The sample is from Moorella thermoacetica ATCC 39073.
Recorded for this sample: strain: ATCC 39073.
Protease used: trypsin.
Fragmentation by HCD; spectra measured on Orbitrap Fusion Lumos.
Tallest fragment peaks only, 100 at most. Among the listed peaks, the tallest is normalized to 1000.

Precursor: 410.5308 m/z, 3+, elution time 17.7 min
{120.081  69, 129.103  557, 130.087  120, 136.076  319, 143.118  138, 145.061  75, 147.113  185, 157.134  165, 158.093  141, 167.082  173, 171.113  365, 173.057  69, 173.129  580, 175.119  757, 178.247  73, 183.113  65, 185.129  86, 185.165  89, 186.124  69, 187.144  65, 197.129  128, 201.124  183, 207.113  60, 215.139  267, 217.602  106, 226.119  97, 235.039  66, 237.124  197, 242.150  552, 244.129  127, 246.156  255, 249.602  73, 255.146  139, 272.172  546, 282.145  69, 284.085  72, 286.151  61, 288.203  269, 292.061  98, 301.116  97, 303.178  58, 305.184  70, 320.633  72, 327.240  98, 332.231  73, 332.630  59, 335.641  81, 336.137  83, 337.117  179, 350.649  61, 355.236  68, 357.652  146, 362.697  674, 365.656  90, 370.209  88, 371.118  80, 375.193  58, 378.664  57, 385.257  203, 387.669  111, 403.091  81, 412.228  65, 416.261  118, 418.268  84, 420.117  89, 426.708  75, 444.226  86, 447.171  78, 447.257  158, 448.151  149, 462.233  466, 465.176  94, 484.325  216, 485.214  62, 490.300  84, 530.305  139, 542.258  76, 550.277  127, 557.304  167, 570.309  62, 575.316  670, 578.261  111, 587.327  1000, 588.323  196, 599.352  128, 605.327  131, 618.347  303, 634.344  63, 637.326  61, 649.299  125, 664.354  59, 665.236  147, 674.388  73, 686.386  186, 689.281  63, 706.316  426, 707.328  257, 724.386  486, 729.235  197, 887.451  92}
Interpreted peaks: 175.119 [y(1) +R] | 272.172 [y(2) +P] | 385.257 [y(3) +L] | 484.325 [y(4) +V] | 599.352 [y(5) +D] | 686.386 [y(6) +S] | 412.228 [y(7)++ +H] | 158.093 [y(1)-NH3] | 255.146 [y(2)-NH3] | 542.258 [y(9)-H2O++] | 729.235 [b(6)-NH3]
Candidates:
1) QMM(ox)HSDVLPR (favoured, 65%)
2) QM(ox)MHSDVLPR (outside chance, 30%)
Positional isomers that this scan does not fully resolve.
Neutral mass: 1228.571 Da
Probably mixed in: SGVLSEAR, 2+, precursor 409.72. Ions: 145.061 [b(2)] | 244.129 [b(3)] | 246.156 [y(2)] | 462.233 [y(4)] | 575.316 [y(5)] | 674.388 [y(6)]